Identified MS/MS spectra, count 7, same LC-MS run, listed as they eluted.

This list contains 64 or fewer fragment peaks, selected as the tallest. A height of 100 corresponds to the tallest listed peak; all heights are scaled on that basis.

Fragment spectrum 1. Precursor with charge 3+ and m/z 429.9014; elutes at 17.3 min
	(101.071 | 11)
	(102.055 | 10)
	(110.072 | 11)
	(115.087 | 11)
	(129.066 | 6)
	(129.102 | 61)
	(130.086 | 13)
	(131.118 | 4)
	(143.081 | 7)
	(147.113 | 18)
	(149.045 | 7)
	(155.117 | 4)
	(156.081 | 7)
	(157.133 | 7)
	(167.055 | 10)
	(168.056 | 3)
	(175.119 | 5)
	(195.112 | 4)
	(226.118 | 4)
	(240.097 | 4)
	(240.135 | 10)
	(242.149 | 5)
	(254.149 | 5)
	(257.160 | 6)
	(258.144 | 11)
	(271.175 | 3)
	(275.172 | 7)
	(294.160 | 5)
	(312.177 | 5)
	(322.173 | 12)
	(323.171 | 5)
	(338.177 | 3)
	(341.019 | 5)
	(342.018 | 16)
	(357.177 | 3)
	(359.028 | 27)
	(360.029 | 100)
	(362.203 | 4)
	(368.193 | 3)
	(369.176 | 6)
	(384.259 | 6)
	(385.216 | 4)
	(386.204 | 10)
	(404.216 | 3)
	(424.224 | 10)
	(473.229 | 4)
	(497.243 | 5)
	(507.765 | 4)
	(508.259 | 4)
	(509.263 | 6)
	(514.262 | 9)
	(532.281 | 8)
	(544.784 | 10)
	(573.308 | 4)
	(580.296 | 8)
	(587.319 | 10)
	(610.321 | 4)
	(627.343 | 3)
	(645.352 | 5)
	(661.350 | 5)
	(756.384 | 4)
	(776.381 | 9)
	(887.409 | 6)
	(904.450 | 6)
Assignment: KAALQDEKEQK, confident
Monoisotopic mass: 1286.6830 Da | Explained intensity: 42% | Species: Mus musculus | Order not shown by the fragments: none
Assignments: y1-18 129.102, y1 147.113, y1-17 130.086, y5-18^2 322.173, immonium Q 101.071, y2-17 258.144, p-17^3 424.224, y3-18 386.204, immonium E 102.055, y9^2 544.784, y6 776.381, y10^2 580.296, y2 275.172, y2-18 257.160, b4 384.259, y7-17 887.409, y7 904.450, y8^2 509.263, b3-17 254.149, y5 661.350, b6-17 610.321, b7 756.384, LQD internal 357.177, b3 271.175, y3 404.216, b6 627.343

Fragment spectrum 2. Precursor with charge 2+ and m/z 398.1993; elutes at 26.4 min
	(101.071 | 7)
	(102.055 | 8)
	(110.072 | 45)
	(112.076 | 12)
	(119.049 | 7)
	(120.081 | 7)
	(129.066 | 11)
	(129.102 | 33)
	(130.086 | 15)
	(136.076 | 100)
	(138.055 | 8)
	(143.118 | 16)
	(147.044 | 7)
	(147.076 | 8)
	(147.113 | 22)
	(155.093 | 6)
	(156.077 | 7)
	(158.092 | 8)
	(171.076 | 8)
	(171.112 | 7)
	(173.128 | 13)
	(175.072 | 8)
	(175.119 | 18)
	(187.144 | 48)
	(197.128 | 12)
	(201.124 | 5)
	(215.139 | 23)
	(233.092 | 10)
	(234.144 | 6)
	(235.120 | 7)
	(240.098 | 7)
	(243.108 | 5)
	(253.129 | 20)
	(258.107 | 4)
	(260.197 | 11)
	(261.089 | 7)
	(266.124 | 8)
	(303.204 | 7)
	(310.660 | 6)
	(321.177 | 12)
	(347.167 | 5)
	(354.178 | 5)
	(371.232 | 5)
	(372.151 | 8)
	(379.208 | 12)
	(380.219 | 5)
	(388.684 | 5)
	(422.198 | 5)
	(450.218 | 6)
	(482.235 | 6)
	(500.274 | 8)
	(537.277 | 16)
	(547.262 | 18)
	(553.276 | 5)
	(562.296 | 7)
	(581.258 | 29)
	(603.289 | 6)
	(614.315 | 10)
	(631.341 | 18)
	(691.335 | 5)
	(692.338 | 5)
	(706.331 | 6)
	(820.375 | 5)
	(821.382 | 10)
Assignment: TLMESSK, confident
Monoisotopic mass: 794.3844 Da | Explained intensity: 27% | Species: Mus musculus | Order not shown by the fragments: T1-L2
Assignments: a2 187.144, y1-18 129.102, y5 581.258, b2 215.139, y1 147.113, y1-17 130.086, y3 321.177, b2-18 197.128, immonium E 102.055, y2 234.144, y4 450.218
Likely co-fragmented peptide: VASLEESKGDR, 3+, precursor 397.54. Ions: b2 171.112, y1 175.119, y3 347.167, b5 500.274, y5 562.296, y6 691.335, y7 820.375

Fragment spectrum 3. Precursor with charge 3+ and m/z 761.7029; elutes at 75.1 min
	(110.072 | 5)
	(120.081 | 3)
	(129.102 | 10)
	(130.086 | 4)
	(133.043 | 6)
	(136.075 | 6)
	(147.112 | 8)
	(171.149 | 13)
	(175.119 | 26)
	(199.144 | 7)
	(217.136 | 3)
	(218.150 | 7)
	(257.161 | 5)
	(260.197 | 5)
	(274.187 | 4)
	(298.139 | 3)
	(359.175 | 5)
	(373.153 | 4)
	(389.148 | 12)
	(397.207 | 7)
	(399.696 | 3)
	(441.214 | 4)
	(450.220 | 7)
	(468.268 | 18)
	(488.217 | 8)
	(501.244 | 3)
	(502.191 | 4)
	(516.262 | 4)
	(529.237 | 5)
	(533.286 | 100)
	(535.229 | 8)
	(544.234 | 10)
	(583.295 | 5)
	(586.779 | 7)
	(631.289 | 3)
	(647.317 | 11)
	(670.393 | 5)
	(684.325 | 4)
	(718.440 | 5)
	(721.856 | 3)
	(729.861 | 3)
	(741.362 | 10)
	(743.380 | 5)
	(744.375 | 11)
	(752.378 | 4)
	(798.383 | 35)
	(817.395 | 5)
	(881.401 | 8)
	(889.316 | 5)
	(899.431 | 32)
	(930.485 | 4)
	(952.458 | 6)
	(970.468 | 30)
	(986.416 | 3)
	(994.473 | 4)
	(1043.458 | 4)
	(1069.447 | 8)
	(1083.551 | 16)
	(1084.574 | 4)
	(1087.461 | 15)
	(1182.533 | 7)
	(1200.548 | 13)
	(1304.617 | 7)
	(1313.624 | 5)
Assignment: VVC[Carbamidomethyl]FNHDNTLLATGGTDGHVR, confident
Monoisotopic mass: 2282.0862 Da | Explained intensity: 52% | Species: Mus musculus | Order not shown by the fragments: F4-N8, G15-T16, G18-H19
Assignments: y8 798.383, y9 899.431, y10 970.468, y1 175.119, y4 468.268, y11 1083.551, b9 1087.461, b10 1200.548, a2 171.149, y7 741.362, b9^2 544.234, b9-18 1069.447, b9-18^2 535.229, b2 199.144, y9^2 450.220, b10-18 1182.533, y10-18 952.458, immonium C(cam) 133.043, b11 1313.624, immonium H 110.072, y5 583.295, y2-17 257.161, b3 359.175, y9-18^2 441.214, y2 274.187, b12-17^2 684.325, y8^2 399.696, b8 986.416, immonium F 120.081

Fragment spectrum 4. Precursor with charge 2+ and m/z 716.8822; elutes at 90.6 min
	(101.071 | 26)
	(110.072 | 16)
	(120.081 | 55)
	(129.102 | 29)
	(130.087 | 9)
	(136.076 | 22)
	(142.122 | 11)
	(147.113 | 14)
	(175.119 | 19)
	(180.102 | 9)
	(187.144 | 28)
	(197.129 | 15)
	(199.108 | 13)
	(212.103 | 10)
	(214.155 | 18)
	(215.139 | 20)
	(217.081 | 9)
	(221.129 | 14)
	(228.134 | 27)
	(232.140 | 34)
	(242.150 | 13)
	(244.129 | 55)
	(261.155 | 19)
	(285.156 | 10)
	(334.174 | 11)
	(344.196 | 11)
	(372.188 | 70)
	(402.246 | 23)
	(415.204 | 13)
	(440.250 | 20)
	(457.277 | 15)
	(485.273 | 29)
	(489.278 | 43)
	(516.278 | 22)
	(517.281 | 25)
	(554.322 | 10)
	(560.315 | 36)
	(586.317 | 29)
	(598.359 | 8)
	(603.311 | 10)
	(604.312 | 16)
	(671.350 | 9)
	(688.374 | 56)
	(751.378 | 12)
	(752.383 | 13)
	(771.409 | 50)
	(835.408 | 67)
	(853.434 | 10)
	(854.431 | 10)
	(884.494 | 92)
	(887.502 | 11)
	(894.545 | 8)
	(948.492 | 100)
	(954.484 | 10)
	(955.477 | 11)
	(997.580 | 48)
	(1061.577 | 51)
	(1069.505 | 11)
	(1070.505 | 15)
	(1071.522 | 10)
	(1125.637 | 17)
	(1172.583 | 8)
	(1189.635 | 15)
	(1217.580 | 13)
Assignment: SGVQILM[Oxidation]QASGLGR, confident
Monoisotopic mass: 1431.7504 Da | Explained intensity: 63% | Species: Mus musculus | Order not shown by the fragments: S1-V3, G11-L12
Assignments: y9 948.492, y9-64 884.494, b4 372.188, y8 835.408, y7 688.374, b3 244.129, y10 1061.577, y8-64 771.409, y10-64 997.580, y5 489.278, y6 560.315, y2 232.140, y11-18^2 586.317, b5 485.273, VQ internal 228.134, immonium Q 101.071, y4 402.246, y1 175.119, QI-28 internal 214.155, y11-64 1125.637, a5 457.277, y11 1189.635, QI internal 242.150, GVQ internal 285.156, b11-17 1071.522, y7-17 671.350, b6 598.359

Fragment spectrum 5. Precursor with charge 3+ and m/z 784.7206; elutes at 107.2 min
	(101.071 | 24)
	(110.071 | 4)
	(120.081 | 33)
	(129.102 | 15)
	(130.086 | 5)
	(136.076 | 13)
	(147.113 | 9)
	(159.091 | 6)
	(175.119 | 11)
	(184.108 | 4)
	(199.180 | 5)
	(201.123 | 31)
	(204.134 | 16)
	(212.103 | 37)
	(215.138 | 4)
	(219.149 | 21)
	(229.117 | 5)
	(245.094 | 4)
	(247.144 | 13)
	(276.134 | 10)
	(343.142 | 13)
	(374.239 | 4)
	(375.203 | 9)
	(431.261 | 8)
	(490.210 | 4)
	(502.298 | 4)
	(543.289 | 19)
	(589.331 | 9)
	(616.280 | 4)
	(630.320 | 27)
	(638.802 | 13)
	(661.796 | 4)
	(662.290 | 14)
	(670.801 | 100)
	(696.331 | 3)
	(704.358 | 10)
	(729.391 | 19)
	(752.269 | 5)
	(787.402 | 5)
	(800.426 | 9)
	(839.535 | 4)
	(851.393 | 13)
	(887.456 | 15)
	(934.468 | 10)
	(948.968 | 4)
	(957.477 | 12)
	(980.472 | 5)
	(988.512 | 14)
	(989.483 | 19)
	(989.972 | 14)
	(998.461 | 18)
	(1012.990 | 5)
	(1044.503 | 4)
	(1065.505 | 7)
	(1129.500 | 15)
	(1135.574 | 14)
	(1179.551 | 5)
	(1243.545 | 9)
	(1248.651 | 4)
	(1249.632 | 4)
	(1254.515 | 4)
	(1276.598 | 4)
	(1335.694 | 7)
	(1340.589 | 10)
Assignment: VFQPM[Oxidation]FNHSIFTSAVSPAAER, confident
Monoisotopic mass: 2351.1369 Da | Explained intensity: 35% | Order not shown by the fragments: V1-F2, P4-H8, P17-A18, A19-E20
Assignments: immonium F 120.081, y6 630.320, immonium Q 101.071, a2 219.149, y7 729.391, y5 543.289, b18^2 989.483, y9 887.456, y11 1135.574, y10 988.512, b2 247.144, y1 175.119, y8 800.426, b3 375.203, y13 1335.694, b18-18^2 980.472, immonium H 110.071, y12 1248.651, y19-18^2 1044.503
Likely co-fragmented peptide: DIPNMFM[Oxidation]DSAGGLGK, 2+, precursor 784.86. Ions: y1 147.113, y2 204.134, b2 229.117, y4 374.239, y5 431.261, y6 502.298, y7 589.331, y8 704.358, y9 851.393, y10 998.461, y11 1129.500, y12 1243.545, y13 1340.589

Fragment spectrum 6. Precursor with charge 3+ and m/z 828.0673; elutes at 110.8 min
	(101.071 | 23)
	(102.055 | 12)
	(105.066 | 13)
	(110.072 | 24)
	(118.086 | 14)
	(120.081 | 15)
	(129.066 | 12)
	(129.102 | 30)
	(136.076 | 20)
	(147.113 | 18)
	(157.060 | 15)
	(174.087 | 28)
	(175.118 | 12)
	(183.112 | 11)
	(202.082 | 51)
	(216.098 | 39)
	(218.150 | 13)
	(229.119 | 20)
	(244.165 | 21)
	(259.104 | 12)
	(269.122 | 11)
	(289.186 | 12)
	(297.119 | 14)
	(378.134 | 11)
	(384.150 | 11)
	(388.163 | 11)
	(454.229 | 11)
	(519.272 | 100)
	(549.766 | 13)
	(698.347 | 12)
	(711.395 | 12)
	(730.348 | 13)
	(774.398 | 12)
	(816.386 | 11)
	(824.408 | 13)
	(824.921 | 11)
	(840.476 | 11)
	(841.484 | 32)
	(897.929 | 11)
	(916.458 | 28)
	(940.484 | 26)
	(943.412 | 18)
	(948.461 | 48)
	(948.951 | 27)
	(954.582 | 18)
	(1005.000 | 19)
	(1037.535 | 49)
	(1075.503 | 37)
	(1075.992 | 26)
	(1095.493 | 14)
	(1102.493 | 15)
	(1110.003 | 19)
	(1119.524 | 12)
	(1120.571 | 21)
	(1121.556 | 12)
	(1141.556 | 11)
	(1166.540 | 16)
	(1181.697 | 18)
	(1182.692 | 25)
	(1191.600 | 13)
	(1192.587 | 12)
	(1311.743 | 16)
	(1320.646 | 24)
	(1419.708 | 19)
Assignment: NSGNTLTM[Oxidation]EVVEASMKNELEAAK, confident
Monoisotopic mass: 2481.1727 Da | Explained intensity: 31% | Order not shown by the fragments: N1-S2, N4-T5, E9-V10, S14-K16, N17-E20
Assignments: b2 202.082, y17^2 948.461, y1-18 129.102, a2 174.087, y17-64^2 916.458, y12 1320.646, y10 1120.571, y13 1419.708, y18^2 1005.000, y1 147.113, y11 1191.600, y15^2 824.408, y2 218.150, b3 259.104, immonium E 102.055, y7 774.398, y3 289.186, y16^2 897.929, TM[Oxidation]E internal 378.134

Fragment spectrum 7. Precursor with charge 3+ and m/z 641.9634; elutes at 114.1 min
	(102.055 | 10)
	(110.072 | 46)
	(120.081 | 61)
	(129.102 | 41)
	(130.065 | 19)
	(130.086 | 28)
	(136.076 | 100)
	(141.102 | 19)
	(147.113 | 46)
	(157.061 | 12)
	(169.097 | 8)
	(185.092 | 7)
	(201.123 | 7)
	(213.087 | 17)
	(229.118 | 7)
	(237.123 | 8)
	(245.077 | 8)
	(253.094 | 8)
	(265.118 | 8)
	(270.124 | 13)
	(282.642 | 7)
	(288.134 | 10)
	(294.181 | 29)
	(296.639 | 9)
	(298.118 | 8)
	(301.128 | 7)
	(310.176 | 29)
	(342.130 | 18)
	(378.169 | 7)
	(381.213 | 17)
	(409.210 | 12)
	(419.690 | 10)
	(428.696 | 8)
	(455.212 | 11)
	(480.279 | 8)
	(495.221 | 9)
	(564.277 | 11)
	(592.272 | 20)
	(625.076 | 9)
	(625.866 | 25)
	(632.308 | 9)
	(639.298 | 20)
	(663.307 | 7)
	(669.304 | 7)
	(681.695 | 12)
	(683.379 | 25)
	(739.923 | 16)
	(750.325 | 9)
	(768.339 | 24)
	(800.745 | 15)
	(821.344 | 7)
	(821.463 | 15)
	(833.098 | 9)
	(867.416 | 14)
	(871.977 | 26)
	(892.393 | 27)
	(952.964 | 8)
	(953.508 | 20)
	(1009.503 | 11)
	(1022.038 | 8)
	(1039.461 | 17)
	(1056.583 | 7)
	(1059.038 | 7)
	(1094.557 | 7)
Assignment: EWTGLHDAFVETEDFK, fairly confident
Monoisotopic mass: 1922.8687 Da | Explained intensity: 39% | Species: Mus musculus | Order not shown by the fragments: E1-L5, H6-F9, T12-E13
Assignments: immonium F 120.081, immonium H 110.072, y1 147.113, y1-18 129.102, y2 294.181, y1-17 130.086, b8-18 892.393, y6 768.339, y5 639.298, b9-18 1039.461, y7 867.416, y3 409.210, a1 102.055, a2 288.134, y6-18 750.325, b2-18 298.118, y11^2 669.304

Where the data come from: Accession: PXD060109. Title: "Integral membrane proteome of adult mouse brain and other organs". Origin (species): Mus musculus. The sample: genotype: wild type; material: kidney; extract: integral membrane fraction (carbonate-extracted); time: adult. The protein sample was treated with trypsin for digestion.